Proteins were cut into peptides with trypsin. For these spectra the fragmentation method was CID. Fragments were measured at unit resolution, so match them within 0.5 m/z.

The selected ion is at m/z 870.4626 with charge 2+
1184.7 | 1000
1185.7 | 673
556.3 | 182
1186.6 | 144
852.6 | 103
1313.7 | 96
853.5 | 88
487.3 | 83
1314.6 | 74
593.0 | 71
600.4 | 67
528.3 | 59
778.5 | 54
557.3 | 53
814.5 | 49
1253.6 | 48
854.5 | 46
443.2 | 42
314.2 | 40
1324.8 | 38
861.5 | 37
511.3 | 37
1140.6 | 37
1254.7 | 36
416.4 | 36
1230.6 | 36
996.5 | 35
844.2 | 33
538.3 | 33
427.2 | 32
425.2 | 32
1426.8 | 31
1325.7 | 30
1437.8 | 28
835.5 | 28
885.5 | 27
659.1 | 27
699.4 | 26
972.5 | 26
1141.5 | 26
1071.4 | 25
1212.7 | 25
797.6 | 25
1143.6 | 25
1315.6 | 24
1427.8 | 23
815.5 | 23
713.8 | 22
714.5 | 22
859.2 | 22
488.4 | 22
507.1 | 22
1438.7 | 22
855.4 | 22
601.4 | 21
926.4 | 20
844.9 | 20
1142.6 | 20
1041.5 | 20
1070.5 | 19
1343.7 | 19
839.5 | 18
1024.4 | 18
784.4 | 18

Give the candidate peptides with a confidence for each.
ALELEPDSADVLALQR
Certainty: 0.99
Other candidates: nothing close

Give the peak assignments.
1184.7 = y11, 1185.7 = y11+i, 556.3 = b5, 1313.7 = y12, 487.3 = y4, 1314.6 = y12+i, 593.0 = y11^2, 600.4 = y5, 528.3 = a5, 778.5 = y14^2, 557.3 = b5+i, 814.5 = y7, 1253.6 = b12, 314.2 = b3, 1324.8 = b13, 861.5 = precursor-H2O^2, 1140.6 = b11, 1254.7 = b12+i, 416.4 = y3, 538.3 = b5-H2O, 427.2 = b4, 1426.8 = y13, 1325.7 = b13+i, 1437.8 = b14, 885.5 = y8, 699.4 = y6, 972.5 = y9, 1141.5 = b11+i, 1427.8 = y13+i, 815.5 = y7+i, 488.4 = y4+i, 1438.7 = b14+i, 855.4 = b8, 601.4 = y5+i, 926.4 = b9, 1041.5 = b10

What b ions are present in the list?
b3, b4, b5, b8, b9, b10, b11, b12, b13 and b14.

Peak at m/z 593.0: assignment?
The m/z 593.0 peak is y11^2, meaning the last 11 residues (PDSADVLALQR), charge 2+.

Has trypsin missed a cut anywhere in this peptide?
No site was missed.